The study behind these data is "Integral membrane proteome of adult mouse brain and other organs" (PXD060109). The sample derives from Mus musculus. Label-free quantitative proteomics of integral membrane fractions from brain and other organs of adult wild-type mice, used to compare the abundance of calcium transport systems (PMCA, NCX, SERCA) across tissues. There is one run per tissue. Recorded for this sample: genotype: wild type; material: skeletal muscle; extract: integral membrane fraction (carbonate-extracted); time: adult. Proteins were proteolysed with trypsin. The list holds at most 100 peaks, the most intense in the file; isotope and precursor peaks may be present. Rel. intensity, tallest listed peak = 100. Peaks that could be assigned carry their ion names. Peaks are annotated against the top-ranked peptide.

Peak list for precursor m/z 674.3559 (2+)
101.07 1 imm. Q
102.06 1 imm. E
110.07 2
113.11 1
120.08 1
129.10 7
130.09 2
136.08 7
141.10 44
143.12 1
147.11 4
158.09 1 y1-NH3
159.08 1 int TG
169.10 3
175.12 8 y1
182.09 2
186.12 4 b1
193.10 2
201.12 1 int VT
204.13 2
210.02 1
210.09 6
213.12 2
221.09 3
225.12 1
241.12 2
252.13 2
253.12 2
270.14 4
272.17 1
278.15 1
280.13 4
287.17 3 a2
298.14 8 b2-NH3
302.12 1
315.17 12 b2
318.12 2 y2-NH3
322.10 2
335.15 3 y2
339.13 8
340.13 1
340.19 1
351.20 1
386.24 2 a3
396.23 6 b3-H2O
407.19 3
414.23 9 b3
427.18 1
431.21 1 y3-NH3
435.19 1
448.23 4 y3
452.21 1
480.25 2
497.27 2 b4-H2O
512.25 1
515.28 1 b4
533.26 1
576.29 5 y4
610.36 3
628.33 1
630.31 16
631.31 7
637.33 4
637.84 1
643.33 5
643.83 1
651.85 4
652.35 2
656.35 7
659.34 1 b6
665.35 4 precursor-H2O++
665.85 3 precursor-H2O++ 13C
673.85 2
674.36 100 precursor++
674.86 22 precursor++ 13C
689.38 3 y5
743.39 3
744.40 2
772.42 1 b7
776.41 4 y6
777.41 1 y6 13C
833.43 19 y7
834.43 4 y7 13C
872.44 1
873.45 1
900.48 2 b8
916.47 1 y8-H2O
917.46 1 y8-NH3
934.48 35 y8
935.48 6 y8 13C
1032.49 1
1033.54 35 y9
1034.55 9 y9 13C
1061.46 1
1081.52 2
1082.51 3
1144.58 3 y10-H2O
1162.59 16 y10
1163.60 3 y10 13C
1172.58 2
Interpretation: (+57.02)-KEVTGSIQLC(+57.02)R
ID confidence: low, 55%
Other candidates: K(+57.02)EVTGSIQLC(+57.02)R (very low, 35%)
Protein: Sarcoplasmic/endoplasmic reticulum calcium ATPase 1 (Atp2a1, Q8R429)
Protein positions: 605-615
Precursor neutral mass: 1346.697 Da